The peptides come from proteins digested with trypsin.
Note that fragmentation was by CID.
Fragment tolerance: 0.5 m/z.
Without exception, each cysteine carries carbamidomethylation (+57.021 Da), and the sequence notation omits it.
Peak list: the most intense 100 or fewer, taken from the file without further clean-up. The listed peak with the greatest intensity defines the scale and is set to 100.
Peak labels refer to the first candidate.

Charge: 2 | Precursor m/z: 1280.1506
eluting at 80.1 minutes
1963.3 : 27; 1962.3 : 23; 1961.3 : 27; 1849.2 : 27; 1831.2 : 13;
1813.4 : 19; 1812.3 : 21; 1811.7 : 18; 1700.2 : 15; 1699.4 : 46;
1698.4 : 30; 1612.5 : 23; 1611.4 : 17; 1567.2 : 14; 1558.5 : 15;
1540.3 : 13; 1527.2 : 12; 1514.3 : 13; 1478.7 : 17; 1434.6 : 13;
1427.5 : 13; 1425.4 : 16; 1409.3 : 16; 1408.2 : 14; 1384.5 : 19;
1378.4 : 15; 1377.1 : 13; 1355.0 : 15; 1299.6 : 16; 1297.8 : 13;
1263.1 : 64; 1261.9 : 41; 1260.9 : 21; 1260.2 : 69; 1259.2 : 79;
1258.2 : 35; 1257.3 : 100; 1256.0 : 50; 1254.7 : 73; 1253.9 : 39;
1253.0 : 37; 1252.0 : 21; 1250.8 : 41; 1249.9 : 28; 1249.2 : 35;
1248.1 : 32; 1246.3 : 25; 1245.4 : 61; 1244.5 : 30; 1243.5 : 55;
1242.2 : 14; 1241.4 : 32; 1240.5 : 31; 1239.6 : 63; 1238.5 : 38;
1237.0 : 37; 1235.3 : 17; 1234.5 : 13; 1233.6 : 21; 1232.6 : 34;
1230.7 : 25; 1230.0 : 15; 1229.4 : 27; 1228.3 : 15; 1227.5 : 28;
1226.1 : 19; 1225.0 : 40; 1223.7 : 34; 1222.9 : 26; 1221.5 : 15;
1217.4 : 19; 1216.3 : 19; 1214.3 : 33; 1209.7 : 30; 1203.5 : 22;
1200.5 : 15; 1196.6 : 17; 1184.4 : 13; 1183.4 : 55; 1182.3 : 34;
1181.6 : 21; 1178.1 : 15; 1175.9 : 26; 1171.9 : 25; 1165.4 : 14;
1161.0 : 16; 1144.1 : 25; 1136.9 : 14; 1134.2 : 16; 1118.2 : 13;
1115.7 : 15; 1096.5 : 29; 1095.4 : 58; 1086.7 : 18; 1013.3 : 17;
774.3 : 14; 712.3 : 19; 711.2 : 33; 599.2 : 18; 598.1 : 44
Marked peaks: y5 598.1, y6 +L 711.2, y10 1095.4, y11 +S 1182.3, y13 +QD 1425.4, y16 +LSW 1811.7, b10 1134.2, y11-NH3 1165.4, y5 13C 599.2, y6 13C 712.3, y10 13C 1096.5
Candidate: WSACSGVLSWQDSPSTVLPIIQK (confidence 0.90)
Chemical formula: C115H179N29O35S | Precursor mass error: +1.1 ppm | Bonds covered: 6 of 22 | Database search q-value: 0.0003 | Measured neutral mass: 2558.287 Da